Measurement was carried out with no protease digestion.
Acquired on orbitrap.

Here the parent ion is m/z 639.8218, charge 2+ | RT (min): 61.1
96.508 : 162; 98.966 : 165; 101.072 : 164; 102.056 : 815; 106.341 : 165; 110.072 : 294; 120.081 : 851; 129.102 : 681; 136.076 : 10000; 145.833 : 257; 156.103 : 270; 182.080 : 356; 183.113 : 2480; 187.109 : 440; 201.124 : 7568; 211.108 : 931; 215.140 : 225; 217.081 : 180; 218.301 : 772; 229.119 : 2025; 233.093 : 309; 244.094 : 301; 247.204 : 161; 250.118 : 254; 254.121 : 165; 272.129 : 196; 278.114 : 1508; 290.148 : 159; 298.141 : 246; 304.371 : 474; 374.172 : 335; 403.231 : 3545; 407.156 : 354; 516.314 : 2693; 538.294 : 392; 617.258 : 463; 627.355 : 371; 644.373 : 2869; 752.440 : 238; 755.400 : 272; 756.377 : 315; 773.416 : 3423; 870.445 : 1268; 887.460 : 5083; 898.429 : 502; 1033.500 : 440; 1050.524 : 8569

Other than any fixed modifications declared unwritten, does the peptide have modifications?
No modifications to list.

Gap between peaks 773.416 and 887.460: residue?
The gap equals 114.044 and corresponds to asparagine (N), which has a residue mass of 114.043.

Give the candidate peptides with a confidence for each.
EVYNEQIRDL
Assignment confidence: high

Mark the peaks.
| m/z | ion |
|---|---|
| 101.07 | Q immonium |
| 102.06 | a1 |
| 136.08 | Y immonium |
| 201.12 | a2 |
| 211.11 | b2-H2O |
| 229.12 | b2 |
| 244.09 | NE internal |
| 250.12 | YN-CO internal |
| 278.11 | YN internal |
| 374.17 | b3-H2O |
| 403.23 | y3 |
| 407.16 | YNE internal |
| 516.31 | y4 |
| 617.26 | b5-H2O |
| 644.37 | y5 |
| 755.40 | y6-H2O |
| 773.42 | y6 |
| 887.46 | y7 |
| 1033.50 | y8-NH3 |
| 1050.52 | y8 |

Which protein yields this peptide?
Kinesin-like protein KIF18A (KIF18A, Q8NI77), residues 161 to 170.